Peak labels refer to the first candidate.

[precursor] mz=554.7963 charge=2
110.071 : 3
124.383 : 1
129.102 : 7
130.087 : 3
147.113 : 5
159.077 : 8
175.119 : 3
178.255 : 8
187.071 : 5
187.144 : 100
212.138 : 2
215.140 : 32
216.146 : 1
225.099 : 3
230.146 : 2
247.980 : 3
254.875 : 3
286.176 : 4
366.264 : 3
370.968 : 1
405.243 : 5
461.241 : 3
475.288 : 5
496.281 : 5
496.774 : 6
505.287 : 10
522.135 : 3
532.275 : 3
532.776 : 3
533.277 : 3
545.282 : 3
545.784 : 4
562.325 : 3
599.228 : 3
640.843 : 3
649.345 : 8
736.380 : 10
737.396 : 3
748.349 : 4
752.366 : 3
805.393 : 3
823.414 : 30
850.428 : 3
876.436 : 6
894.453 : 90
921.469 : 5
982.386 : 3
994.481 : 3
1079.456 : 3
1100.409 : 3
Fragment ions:
y1-18: 129.102
y1-17: 130.087
y1: 147.113
AS internal: 159.077
a2: 187.144
b2: 215.140
b3: 286.176
y4: 475.288
precursor-18(2+): 545.784
y5: 562.325
y6: 649.345
y7: 736.380
y8-18: 805.393
y8: 823.414
y9-18: 876.436
y9: 894.453
Proposed peptide: TIASSSSSQLK (99%)
Formula: C45H81N13O19; Theoretical neutral mass: 1107.5772 Da; Mass error: +0.8 ppm; Cleavages seen: 7 of 10; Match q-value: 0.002; From protein: Oxidative stress-responsive serine-rich protein 1 (OSER1, Q9NX31); Protein positions: 97-107; Precursor neutral mass: 1107.578 Da; Order taken from the database: T1-I2, S8-L10

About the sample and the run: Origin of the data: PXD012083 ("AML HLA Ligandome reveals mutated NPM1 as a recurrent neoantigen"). Taxonomy: Homo sapiens. The study profiles HLA class I and class II (HLA-DR) ligandomes of primary acute myeloid leukemia tumor samples and two AML cell lines to look for endogenous neoantigens from recurrent shared mutations such as NPM1. Thirteen patient PBMC samples were each measured three times with complementary acquisition methods on an Orbitrap Elite, and the cell lines were measured on a Fusion Lumos. The sample: clinical group: acute myeloid leukemia; extract: HLA-bound peptides (immunoprecipitation). Prep note: protease digestion skipped. Tandem mass spectra were obtained by HCD.